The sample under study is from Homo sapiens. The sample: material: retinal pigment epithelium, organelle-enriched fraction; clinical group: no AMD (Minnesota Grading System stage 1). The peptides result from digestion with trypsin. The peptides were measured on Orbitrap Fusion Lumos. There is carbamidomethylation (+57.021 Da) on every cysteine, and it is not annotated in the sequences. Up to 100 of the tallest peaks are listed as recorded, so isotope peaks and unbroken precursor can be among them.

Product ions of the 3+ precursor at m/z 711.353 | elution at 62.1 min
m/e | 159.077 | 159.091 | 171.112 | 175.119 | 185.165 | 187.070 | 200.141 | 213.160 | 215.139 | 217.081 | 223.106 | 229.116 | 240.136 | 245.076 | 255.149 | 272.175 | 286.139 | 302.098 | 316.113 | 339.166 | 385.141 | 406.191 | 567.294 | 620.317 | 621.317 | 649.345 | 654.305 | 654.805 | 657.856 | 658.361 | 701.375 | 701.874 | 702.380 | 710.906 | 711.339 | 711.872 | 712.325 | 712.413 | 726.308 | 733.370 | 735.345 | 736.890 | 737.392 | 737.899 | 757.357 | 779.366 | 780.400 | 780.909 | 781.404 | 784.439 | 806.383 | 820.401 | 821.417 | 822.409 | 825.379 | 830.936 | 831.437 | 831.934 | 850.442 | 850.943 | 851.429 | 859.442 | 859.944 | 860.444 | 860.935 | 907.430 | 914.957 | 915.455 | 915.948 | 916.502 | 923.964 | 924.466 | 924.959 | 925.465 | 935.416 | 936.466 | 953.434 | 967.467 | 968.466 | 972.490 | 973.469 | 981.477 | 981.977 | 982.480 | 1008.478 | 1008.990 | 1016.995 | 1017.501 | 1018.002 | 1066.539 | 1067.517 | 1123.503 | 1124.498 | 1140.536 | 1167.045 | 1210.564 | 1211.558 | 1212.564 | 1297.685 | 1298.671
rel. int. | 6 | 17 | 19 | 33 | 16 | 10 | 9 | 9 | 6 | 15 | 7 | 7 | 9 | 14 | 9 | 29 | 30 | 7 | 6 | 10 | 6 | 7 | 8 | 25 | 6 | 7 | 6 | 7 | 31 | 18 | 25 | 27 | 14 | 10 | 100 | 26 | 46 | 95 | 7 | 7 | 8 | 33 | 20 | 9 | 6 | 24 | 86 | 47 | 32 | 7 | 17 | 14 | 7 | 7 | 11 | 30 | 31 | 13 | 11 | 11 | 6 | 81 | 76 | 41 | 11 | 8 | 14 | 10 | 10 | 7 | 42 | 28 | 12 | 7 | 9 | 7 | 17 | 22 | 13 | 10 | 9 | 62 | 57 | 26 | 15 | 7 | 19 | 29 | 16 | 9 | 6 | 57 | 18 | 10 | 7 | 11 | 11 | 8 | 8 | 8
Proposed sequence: VADEGTSASPGGYRAPAALWR, probability 99%
Modifications: none | Theoretical neutral mass: 2131.0447 Da | Protein's organism: Homo sapiens | Residues whose order the peaks leave open: P10-R14, A15-W20
Peak assignments: 159.077 internal GT, 159.091 imm(W), 171.112 b2, 175.119 y1, 187.070 internal AD, 217.081 internal DE-CO, 240.136 internal APA, 245.076 internal DE, 286.139 b3, 302.098 internal DEG, 316.113 internal ADE, 649.345 y12-NH3²⁺, 657.856 y12²⁺, 658.361 y12²⁺+i, 701.375 y13²⁺, 701.874 y13²⁺+i, 702.380 y13²⁺+2i, 736.890 y14²⁺, 737.392 y14²⁺+i, 737.899 y14²⁺+2i, 780.400 y15²⁺, 784.439 y7, 822.409 y16-NH3²⁺, 830.936 y16²⁺, 831.437 y16²⁺+i, 831.934 y16²⁺+2i, 850.442 y17-H2O²⁺, 850.943 y17-H2O²⁺+i, 859.442 y17²⁺, 859.944 y17²⁺+i, 860.444 y17²⁺+2i, 914.957 y18-H2O²⁺, 915.455 y18-H2O²⁺+i, 923.964 y18²⁺, 924.466 y18²⁺+i, 924.959 y18²⁺+2i, 925.465 y18²⁺+3i, 981.477 y19²⁺, 981.977 y19²⁺+i, 982.480 y19²⁺+2i, 1008.478 y20-NH3²⁺, 1016.995 y20²⁺, 1017.501 y20²⁺+i, 1018.002 y20²⁺+2i, 1297.685 y12-NH3